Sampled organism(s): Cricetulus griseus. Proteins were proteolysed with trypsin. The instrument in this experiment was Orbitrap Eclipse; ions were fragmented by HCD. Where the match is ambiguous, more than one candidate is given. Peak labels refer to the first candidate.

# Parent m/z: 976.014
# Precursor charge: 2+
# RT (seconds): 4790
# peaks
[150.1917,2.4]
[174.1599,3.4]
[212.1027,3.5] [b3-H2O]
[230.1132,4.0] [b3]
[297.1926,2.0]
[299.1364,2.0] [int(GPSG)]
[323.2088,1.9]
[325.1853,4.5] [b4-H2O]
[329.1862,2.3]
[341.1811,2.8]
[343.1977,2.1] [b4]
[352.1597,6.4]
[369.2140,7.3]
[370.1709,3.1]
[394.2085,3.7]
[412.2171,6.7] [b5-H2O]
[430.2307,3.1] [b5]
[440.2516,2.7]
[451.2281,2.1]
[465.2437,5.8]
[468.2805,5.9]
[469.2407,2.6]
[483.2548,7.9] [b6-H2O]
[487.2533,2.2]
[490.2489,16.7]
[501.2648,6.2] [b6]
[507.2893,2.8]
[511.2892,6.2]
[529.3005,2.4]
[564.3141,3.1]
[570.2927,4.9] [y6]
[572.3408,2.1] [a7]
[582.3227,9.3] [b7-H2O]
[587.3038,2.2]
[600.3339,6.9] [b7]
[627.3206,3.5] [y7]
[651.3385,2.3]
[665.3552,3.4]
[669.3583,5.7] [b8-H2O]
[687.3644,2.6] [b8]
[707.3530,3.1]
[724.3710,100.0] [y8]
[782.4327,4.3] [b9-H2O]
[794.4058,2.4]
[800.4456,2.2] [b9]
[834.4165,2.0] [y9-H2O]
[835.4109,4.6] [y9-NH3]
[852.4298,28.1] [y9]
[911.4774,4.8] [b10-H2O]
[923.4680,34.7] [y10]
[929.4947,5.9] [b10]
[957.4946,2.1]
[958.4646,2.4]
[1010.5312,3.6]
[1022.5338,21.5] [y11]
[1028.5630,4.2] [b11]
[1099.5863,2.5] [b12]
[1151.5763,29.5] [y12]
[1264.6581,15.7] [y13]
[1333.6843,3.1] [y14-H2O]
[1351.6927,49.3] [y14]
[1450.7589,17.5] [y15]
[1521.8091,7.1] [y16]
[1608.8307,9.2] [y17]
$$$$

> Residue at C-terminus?
It is arginine (R).

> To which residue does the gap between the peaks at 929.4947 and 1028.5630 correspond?
The distance between the peaks is 99.0683, which fits the residue mass of valine (V), 99.0684.

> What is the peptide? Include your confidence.
AASISAVSLEVAQPGPSGGPR
Posterior probability: 0.99

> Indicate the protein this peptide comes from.
Basement membrane-specific heparan sulfate proteoglycan core protein (Hspg2, A0A8C2N3A8), residues 1503 to 1523 (not unique: other genes encoding it, 1).

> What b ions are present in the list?
b3, b4, b5, b6, b7, b8, b9, b10, b11 and b12.